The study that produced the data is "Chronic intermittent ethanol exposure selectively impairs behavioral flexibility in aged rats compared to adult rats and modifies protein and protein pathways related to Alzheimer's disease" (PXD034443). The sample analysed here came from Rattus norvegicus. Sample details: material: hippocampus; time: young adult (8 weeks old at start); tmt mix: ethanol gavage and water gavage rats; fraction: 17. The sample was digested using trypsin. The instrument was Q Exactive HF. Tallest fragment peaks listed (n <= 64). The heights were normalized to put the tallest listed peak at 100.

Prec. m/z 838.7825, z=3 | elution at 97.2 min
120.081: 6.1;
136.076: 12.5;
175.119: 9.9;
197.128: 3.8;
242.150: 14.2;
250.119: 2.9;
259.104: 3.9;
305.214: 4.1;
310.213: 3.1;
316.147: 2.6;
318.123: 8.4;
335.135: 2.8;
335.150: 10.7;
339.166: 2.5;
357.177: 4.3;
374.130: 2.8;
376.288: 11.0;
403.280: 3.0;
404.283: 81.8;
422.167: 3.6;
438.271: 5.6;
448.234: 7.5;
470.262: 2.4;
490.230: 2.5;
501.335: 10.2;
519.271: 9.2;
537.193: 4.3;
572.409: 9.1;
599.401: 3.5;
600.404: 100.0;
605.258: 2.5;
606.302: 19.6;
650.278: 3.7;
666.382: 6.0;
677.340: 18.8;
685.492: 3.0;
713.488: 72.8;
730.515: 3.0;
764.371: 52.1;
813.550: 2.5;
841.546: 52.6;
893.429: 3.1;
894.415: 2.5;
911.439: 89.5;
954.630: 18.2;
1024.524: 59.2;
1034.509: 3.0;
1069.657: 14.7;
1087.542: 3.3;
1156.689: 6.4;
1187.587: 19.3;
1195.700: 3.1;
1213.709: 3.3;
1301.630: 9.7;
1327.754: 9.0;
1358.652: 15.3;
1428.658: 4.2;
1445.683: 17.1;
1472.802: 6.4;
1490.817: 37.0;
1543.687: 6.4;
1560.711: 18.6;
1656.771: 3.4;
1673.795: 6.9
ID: (+304.21)-VPVLQLDSGNYLFSASAIC(+57.02)R (near certain)
PTMs: a TMTpro tag on the N-terminus and carbamidomethylation on C19
Calculated mass: 2513.3273 Da
Share of listed intensity explained: 96%
Protein: Methionine--tRNA ligase, cytoplasmic (Mars1, D3Z941)
Location: 48-67
Neutral mass: 2513.326 Da
Peaks accounted for: 600.404 [b3] | 911.439 [y8] | 404.283 [b1] | 713.488 [b4] | 1024.524 [y9] | 841.546 [b5] | 764.371 [y7] | 1490.817 [b11] | 606.302 [y5] | 1187.587 [y10] | 677.340 [y6] | 1560.711 [y14] | 954.630 [b6] | 1445.683 [y13] | 1358.652 [y12] | 1069.657 [b7] | 242.150 [internal LQ] | 136.076 [Y immonium] | 376.288 [a1] | 335.150 [y2] | 501.335 [b2] | 175.119 [y1] | 1301.630 [y11] | 519.271 [y4] | 572.409 [a3] | 1327.754 [b10] | 318.123 [y2-NH3] | 448.234 [y3] | 1673.795 [y15] | 1543.687 [y14-NH3] | 1156.689 [b8] | 1472.802 [b11-H2O] | 120.081 [F immonium] | 666.382 [internal PVLQLD] | 438.271 [internal PVLQ] | 357.177 [internal QLD] | 1428.658 [y13-NH3] | 305.214 [cleaved tag] | 259.104 [internal SGN] | 197.128 [internal PV] | 422.167 [internal SGNY] | 1656.771 [y15-NH3] | 1213.709 [b9] | 1195.700 [b9-H2O] | 893.429 [y8-H2O] | 310.213 [internal PVL] | 685.492 [a4] | 374.130 [internal DSGN] | 335.135 [internal GNY] | 316.147 [internal LDS] | 813.550 [a5] | 894.415 [y8-NH3] | 470.262 [internal LQLD]